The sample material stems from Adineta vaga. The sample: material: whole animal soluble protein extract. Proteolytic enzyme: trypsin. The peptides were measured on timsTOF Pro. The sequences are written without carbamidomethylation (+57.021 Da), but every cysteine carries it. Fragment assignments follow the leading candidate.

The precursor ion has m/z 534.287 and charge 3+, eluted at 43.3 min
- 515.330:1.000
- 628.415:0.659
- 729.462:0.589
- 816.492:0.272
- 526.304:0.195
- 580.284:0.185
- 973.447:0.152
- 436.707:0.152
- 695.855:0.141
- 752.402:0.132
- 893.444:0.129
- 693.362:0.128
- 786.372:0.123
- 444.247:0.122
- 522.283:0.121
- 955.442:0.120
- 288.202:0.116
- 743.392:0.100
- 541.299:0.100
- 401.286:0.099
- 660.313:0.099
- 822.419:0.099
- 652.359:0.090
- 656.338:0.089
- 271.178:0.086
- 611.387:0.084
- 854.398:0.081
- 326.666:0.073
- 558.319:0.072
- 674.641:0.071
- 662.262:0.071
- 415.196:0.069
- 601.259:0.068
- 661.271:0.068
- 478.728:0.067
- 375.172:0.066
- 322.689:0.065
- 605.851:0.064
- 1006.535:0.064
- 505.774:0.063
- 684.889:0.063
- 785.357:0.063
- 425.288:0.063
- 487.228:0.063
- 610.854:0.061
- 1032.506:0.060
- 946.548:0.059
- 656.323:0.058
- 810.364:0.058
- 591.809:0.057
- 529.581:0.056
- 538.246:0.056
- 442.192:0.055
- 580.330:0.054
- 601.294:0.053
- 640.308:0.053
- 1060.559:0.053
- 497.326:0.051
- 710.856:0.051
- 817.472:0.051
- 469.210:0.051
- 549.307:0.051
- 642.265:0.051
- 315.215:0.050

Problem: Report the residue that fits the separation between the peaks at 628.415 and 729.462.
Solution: The distance between the peaks is 101.047, which fits the residue mass of threonine (T), 101.048.

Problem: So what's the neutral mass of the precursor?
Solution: 1599.839 Da, i.e. (m/z − 1.00728) × 3.

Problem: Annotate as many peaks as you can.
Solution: y2 +IR 288.202, y3 +L 401.286, y4 +N 515.330, y5 +L 628.415, y6 +T 729.462, y7 +S 816.492, y9 +DE 1060.559, y12++ +SKD 695.855, y13++ +L 752.402, b5 541.299, b6 +D 656.323, b7 +E 785.357, b8++ +S 436.707, b9 +T 973.447, b9++ 487.228, y2-NH3 271.178, y5-NH3 611.387, y13-H2O++ 743.392, b8-H2O 854.398, b9-H2O 955.442, internal-LSKD 444.247

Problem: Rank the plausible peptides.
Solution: PLSKDDESTLNLIR
ID confidence: 99%

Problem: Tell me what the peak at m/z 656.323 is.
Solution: The peak at m/z 656.323 belongs to b6, i.e. the first 6 residues (PLSKDD), charge 1+.

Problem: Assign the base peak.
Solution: The ion y4 gives the peak at m/z 515.330; it corresponds to the last 4 residues (NLIR), charge 1+.